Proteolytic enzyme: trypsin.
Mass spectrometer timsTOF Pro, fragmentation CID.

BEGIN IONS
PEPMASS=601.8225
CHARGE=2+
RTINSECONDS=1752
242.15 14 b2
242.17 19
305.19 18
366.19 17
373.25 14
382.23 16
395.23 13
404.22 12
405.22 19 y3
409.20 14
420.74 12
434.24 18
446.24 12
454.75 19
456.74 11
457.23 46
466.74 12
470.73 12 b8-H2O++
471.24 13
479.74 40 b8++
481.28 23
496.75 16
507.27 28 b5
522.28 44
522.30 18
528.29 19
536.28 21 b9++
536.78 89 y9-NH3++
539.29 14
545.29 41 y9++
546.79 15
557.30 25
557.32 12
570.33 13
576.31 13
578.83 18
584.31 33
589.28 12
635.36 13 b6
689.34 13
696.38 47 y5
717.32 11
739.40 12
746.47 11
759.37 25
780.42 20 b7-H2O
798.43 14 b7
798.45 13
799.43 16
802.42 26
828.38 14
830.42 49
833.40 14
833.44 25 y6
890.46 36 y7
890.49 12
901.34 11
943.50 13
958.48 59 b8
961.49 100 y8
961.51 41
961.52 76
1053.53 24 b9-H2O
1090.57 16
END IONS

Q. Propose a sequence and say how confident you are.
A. LQAGHKYC(cam)LL (almost certain)

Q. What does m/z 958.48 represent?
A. That's b8 at m/z 958.48, in other words the first 8 residues (LQAGHKYC), charge 1+.

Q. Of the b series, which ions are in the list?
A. b2, b5, b6, b7, b8 and b9.

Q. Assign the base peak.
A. m/z 961.49 is y8: the last 8 residues (AGHKYCLL), charge 1+.

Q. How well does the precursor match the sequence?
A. Against the calculated m/z of 601.8212, the error is +2.2 ppm.